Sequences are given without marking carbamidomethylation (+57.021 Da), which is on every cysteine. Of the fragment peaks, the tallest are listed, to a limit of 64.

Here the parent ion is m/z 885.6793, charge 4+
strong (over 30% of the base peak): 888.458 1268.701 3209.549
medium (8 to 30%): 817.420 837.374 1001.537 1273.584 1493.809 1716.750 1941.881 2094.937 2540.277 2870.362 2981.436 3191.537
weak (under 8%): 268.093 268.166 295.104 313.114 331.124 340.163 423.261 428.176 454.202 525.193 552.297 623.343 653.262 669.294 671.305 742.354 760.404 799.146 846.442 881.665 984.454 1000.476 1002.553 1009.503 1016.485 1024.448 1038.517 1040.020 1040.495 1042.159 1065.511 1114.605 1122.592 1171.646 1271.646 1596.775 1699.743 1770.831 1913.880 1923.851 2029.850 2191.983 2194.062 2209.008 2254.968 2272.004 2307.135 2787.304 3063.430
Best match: [+42.0106]-SSNPNQNTNPHIDDRDAQPQPGLIAGHAEYIK
Posterior probability: 99%
Elemental formula: C150H231N47O53
Explained intensity: 65%
Precursor neutral mass: 3538.688 Da
Order taken from the database: S1-N3, N5-Q6, N7-H11, D14-Q18, P19-Q20, Y30-K32
Assigned peaks:
268.17: PGL internal
313.11: b3-H2O
331.12: b3
340.16: PNQ internal
423.26: y3
428.18: b4
454.20: NPNQ internal
525.19: b5-NH3
552.30: y4
623.34: y5
653.26: b6-NH3
669.29: PNQNTN internal
760.40: y6
817.42: y7
888.46: y8
1001.54: y9
1040.02: y19++
1114.61: y10
1171.65: y11
1268.70: y12
1493.81: y14
1596.78: y29-NH3++
2029.85: b18-NH3
2194.06: y20
2254.97: b20-NH3
2272.00: b20
2307.14: y21
2870.36: y26
2981.44: y27-NH3
3191.54: y29-H2O
3209.55: y29

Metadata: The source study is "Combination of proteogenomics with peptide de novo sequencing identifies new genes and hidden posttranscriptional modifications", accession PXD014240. Organism of origin: Sordaria macrospora. Recorded for this sample: strain: R19027 (wild type); genotype: wild type; genome: PRJNA391581; material: mycelium; time: 7 days; medium: BMM liquid medium; method: trypsin digestion, pH 8. Enzymatic digestion was performed using trypsin.